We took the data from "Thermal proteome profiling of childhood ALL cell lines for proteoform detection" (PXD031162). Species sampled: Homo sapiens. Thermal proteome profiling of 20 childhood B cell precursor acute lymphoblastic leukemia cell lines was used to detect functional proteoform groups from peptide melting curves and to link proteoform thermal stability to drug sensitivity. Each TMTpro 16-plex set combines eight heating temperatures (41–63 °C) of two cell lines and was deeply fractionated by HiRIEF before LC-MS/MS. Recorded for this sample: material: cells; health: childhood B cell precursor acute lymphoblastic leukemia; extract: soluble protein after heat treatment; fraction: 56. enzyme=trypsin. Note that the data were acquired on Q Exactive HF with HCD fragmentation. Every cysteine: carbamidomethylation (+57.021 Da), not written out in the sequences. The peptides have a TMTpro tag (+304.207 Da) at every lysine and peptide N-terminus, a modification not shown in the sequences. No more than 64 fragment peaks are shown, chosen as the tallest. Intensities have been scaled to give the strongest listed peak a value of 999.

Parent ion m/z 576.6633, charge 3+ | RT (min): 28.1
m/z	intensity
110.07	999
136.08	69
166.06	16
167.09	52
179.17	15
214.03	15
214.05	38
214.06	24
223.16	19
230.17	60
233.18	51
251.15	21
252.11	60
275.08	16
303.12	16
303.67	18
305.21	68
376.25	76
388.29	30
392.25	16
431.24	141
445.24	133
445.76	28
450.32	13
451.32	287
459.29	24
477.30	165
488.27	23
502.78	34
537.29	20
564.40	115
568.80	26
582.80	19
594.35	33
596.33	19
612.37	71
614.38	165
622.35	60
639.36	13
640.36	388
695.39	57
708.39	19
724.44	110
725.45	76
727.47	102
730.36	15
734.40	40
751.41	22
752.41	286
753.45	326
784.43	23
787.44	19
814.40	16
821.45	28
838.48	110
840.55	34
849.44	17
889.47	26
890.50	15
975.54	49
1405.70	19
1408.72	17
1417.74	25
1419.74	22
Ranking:
- ATYIHNCLK (confidence 0.99)
Mods: only the fixed ones
Theoretical neutral mass: 1726.9686 Da
Intensity explained: 66%
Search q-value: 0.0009
Protein match: Vacuolar protein sorting-associated protein VTA1 homolog (VTA1, Q9NP79)
Location: 149-157
Measured neutral mass: 1726.968 Da
Order taken from the database: none
Fragment annotation:
110.07	999	imm(H)
136.08	69	imm(Y)
166.06	16	?
167.09	52	?
179.17	15	?
214.03	15	?
214.05	38	?
214.06	24	?
223.16	19	internal-IH-CO
230.17	60	?
233.18	51	?
251.15	21	internal-IH
252.11	60	internal-HN
275.08	16	internal-NC
303.12	16	?
303.67	18	?
305.21	68	intact tag
376.25	76	b1
388.29	30	?
392.25	16	?
431.24	141	?
445.24	133	?
445.76	28	b5 2+
450.32	13	?
451.32	287	y1
459.29	24	b2-H2O
477.30	165	b2
488.27	23	y5 2+
502.78	34	b6 2+
537.29	20	?
564.40	115	y2
568.80	26	?
582.80	19	b7 2+
594.35	33	?
596.33	19	?
612.37	71	a3
614.38	165	?
622.35	60	b3-H2O
639.36	13	?
640.36	388	b3
695.39	57	?
708.39	19	?
724.44	110	y3
725.45	76	a4
727.47	102	?
730.36	15	?
734.40	40	?
751.41	22	?
752.41	286	?
753.45	326	b4
784.43	23	?
787.44	19	?
814.40	16	?
821.45	28	y4-NH3
838.48	110	y4
840.55	34	?
849.44	17	?
889.47	26	?
890.50	15	?
975.54	49	y5
1405.70	19	?
1408.72	17	?
1417.74	25	?
1419.74	22	?